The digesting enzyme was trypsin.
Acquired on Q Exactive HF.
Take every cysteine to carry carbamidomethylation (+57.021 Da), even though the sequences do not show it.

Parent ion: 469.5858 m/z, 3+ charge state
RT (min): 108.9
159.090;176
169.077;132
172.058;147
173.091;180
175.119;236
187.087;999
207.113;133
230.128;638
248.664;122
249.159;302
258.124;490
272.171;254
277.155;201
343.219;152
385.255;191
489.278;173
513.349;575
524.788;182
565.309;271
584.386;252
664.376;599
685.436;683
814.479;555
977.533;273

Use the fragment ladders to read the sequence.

The precursor ion at m/z 469.5858 carries charge 3+, so its neutral mass is 1405.736 Da.

Reading from the C-terminal end, the y series starts at water plus a proton (19.018):
y1 175.119: +156.101 = R
y2 272.171: +97.052 = P
y3 385.255: +113.084 = L/I
y4 513.349: +128.094 = K
y5 584.386: +71.037 = A
y6 685.436: +101.050 = T
y7 814.479: +129.043 = E
y8 977.533: +163.054 = Y
Taking the last y ion from MH+ leaves 429.21 = a stretch of undetermined residues

These steps get as far as [gap 429.21]YETAKLPR, leaving the gaps open. Each L may be isoleucine.

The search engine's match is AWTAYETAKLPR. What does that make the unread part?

The gap of 429.21 is AWTA, calculated 429.201.
Peptide mass: 1405.735 Da (calculated).

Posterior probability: 99%
Fragment matches:
y6 685.436
a2 230.128
y4 513.349
y7 814.479
b2 258.124
y8 977.533
y2 272.171
y5 584.386
y1 175.119
y3 385.255
y9++ 524.788
internal TA 173.091
W immonium 159.090
y8++ 489.278
y6++ 343.219
y4-NH3++ 248.664